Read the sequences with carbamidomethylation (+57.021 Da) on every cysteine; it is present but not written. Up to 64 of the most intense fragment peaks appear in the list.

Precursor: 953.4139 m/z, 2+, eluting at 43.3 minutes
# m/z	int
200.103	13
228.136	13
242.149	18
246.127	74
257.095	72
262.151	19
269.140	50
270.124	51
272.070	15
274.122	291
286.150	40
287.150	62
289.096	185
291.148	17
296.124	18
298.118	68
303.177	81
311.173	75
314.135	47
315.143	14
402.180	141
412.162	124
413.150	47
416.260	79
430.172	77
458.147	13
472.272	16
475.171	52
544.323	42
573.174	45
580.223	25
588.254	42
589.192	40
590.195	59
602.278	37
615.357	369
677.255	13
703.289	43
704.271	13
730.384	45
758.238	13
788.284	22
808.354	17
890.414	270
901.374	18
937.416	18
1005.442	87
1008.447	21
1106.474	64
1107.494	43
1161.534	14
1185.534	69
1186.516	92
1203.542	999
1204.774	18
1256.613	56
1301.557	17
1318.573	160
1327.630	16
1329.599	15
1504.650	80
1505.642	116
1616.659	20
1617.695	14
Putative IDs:
- LCQWDPTDCDAQLQR (99%)
Modifications: only the fixed ones; Mass error: -0.7 ppm; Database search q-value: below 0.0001; Protein's organism: Leishmania mexicana; Measured neutral mass: 1904.813 Da
Peak identities: 200.10 -> int. AQ, 242.15 -> int. QL, 246.13 -> a2, 274.12 -> b2, 286.15 -> y2-NH3, 287.15 -> int. QW-CO, 289.10 -> int. CQ, 296.12 -> int. DPT-H2O, 303.18 -> y2, 314.14 -> int. DPT, 315.14 -> int. QW, 402.18 -> b3, 416.26 -> y3, 430.17 -> int. QWD, 544.32 -> y4, 588.25 -> b4, 589.19 -> int. PTDCD, 602.28 -> y10(2+), 615.36 -> y5, 703.29 -> b5, 730.38 -> y6, 890.41 -> y7, 1005.44 -> y8, 1185.53 -> y10-H2O, 1186.52 -> y10-NH3, 1203.54 -> y10, 1301.56 -> y11-NH3, 1318.57 -> y11, 1504.65 -> y12, 1505.64 -> y12+i

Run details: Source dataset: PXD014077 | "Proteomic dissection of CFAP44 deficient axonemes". The sample derives from Leishmania mexicana MHOM/GT/2001/U1103. The protease here was trypsin. Fragmentation by HCD; spectra measured on Q Exactive.